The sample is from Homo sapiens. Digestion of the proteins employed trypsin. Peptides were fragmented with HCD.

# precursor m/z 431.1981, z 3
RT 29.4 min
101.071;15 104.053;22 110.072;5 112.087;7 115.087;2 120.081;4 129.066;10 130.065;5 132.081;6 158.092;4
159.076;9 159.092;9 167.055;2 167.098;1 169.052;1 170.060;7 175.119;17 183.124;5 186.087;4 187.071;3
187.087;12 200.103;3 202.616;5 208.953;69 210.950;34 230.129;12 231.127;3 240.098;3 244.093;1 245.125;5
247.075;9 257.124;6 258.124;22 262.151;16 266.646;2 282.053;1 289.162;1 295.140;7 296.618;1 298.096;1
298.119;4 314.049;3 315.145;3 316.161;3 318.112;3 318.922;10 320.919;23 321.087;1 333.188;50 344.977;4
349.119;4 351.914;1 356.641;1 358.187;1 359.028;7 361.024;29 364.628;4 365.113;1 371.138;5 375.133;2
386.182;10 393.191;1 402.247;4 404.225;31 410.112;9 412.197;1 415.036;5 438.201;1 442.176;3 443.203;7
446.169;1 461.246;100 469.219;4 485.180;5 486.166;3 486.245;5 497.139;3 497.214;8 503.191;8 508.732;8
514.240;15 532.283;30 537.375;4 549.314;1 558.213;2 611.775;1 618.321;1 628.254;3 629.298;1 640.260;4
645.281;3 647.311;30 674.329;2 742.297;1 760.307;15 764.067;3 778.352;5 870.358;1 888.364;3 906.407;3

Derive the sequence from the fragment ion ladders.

Charge 3+ and m/z 431.1981 put the neutral mass of the precursor at 1290.572 Da.

y-ion ladder, read starting at the C-terminus, from H2O plus a proton (19.018):
y1 175.119: +156.101 = R
y2 262.151: +87.032 = S
y3 333.188: +71.037 = A
y4 404.225: +71.037 = A
y5 461.246: +57.021 = G
y6 532.283: +71.037 = A
y7 647.311: +115.028 = D
y8 778.352: +131.041 = M
y? 906.407: +128.055 = a gap that may be Q, or A + G (this step gives no order)
Intact peptide (MH+) less the final y ion: 385.17 = a gap, left open

From a start of one proton (1.007), the b ions read from the N-terminal end:
b2 258.124: +257.117 = a gap that may be A + W, or E + Q (this step gives no order)
b3 386.182: +128.058 = Q
b4 443.203: +57.021 = G
b5 514.240: +71.037 = A
b6 645.281: +131.041 = M
b7 760.307: +115.026 = D
b? 888.364: +128.057 = a gap that may be Q, or A + G (this step gives no order)

That gives <gap 257.117>QGAMDAGAASR; these steps do not settle the rest.

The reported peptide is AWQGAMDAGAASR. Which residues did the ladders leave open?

The gap of 257.117 is AW, calculated 257.116.
The whole peptide comes to 1290.578 Da, against 1290.572 measured.

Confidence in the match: 99%
Assignments:
175.119  y1
262.151  y2
333.188  y3
167.098  y3^2+
404.225  y4
202.616  y4^2+
461.246  y5
231.127  y5^2+
532.283  y6
266.646  y6^2+
647.311  y7
778.352  y8
906.407  y10
258.124  b2
386.182  b3
443.203  b4
514.240  b5
645.281  b6
760.307  b7
888.364  b9
158.092  y1-17
245.125  y2-17
316.161  y3-17
629.298  y7-18
508.732  y11-18^2+
497.214  b5-17
628.254  b6-17
742.297  b7-18
870.358  b9-18
230.129  a2
358.187  a3
486.245  a5
129.066  internal GA
159.076  internal AS
186.087  internal QG
187.071  internal DA
200.103  internal AGA
244.093  internal DAG
247.075  internal MD
257.124  internal QGA
315.145  internal WQ
318.112  internal AMD
375.133  internal GAMD
101.071  imm Q
104.053  imm M
112.087  imm R-17
159.092  imm W